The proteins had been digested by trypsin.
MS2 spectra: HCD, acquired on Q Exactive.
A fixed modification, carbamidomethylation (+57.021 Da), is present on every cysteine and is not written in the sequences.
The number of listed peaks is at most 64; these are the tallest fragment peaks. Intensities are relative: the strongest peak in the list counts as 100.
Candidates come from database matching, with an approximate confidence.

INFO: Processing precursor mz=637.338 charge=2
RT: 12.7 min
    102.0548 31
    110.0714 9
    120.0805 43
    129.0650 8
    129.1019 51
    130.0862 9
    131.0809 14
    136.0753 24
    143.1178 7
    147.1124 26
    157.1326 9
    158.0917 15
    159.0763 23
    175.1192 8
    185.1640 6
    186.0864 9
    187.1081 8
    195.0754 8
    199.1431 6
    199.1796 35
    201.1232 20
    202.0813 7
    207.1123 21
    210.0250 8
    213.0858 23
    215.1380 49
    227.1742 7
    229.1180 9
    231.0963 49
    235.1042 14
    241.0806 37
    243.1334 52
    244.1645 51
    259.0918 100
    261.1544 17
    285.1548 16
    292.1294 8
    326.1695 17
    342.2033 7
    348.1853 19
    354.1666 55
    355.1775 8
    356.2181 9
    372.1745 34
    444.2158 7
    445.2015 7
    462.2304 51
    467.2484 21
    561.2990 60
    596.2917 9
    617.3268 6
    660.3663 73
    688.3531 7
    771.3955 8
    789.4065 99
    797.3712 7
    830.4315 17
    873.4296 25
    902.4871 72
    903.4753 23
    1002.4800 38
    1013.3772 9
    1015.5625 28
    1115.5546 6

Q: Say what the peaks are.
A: y1 at 147.1124, y2 at 261.1544, y3 at 348.1853, y4 at 462.2304, y5 at 561.2990, y6 at 660.3663, y7 at 789.4065, y8 at 902.4871, y9 at 1015.5625, b2 at 259.0918, b3 at 372.1745, y1-H2O at 129.1019, y1-NH3 at 130.0862, y4-H2O at 444.2158, y4-NH3 at 445.2015, y7-H2O at 771.3955, b2-H2O at 241.0806, b3-H2O at 354.1666, b4-H2O at 467.2484, b5-H2O at 596.2917, a1 at 102.0548, a2 at 231.0963, internal VV at 199.1431, internal LL-CO at 199.1796, internal EV-CO at 201.1232, internal NS at 202.0813, internal EL-CO at 215.1380, internal LL at 227.1742, internal EV at 229.1180, internal EL at 243.1334, internal LEV at 342.2033, internal ELL at 356.2181

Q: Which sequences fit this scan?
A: EELLEVVNSNK (0.99)